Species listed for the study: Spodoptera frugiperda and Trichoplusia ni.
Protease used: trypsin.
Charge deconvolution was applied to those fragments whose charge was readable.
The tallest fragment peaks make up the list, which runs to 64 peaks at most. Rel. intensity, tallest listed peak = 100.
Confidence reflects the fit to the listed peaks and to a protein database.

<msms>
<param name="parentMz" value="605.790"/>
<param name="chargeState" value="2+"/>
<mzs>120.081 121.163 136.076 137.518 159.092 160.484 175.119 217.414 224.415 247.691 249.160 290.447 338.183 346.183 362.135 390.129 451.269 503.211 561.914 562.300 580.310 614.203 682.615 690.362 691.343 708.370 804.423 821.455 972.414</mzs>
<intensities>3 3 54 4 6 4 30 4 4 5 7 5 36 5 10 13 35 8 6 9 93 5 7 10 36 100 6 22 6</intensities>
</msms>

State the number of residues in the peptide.
Its length is 9 residues.

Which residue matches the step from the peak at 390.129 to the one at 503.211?
The spacing of 113.082 matches leucine or isoleucine (L/I), whose residue mass is 113.084.

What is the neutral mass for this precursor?
It is 1209.565 Da, since (m/z − 1.00728) × 2 gives that value.

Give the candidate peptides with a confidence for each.
[-17.0265]-QDYLQELYR
Posterior probability: 0.99

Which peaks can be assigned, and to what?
[(175.119, "y1"), (338.183, "y2"), (451.269, "y3"), (580.310, "y4"), (708.370, "y5"), (821.455, "y6"), (390.129, "b3"), (503.211, "b4"), (562.300, "y4-H2O"), (690.362, "y5-H2O"), (691.343, "y5-NH3"), (804.423, "y6-NH3"), (362.135, "a3"), (136.076, "imm Y")]